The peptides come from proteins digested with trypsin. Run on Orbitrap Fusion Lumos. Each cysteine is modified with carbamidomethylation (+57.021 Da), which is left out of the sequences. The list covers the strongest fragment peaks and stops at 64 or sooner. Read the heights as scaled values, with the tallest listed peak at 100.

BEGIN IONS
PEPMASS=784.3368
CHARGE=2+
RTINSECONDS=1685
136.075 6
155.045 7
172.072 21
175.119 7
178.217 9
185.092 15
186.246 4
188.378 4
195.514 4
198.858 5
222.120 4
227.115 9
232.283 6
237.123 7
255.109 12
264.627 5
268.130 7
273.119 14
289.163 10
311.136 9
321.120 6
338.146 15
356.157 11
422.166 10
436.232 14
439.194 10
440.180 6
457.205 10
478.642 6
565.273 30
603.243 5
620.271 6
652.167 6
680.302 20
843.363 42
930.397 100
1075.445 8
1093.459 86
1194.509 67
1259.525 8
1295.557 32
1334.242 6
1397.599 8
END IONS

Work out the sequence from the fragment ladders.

The neutral mass calculated from the precursor m/z 784.3368 and charge 2+ is 1566.659 Da.

Take water plus a proton (19.018) as the start and read the y series from the C-terminus:
y1 175.119: +156.101 = R
y2 289.163: +114.044 = N
y3 436.232: +147.069 = F
y4 565.273: +129.041 = E
y5 680.302: +115.029 = D
y6 843.363: +163.061 = Y
y7 930.397: +87.034 = S
y8 1093.459: +163.062 = Y
y9 1194.509: +101.050 = T
y10 1295.557: +101.048 = T
End of the y ladder to MH+: 272.11 = a stretch that the mass alone does not identify

b series, N-terminal end first, starting from the mass of a proton (1.007):
b2 172.072: +171.065 = a gap that fits G + N (order open)
b3 273.119: +101.047 = T

The steps fix [171.065]TTTYSYDEFNR, where a mass stands for residues that they leave open.

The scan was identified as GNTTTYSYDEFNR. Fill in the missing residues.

171.065: GN, 171.064 by calculation
Total: 1566.659 Da calculated, 1566.659 Da from the precursor.

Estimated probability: 99%
Annotation:
ion	m/z
y7	930.397
y8	1093.459
y9	1194.509
y6	843.363
y10	1295.557
y4	565.273
b2	172.072
y5	680.302
b3	273.119
y3	436.232
b3-18	255.109
b4-18	356.157
b5-18	457.205
y2	289.163
y8-18	1075.445
y1	175.119
b2-17	155.045
b6-18	620.271
immonium Y	136.075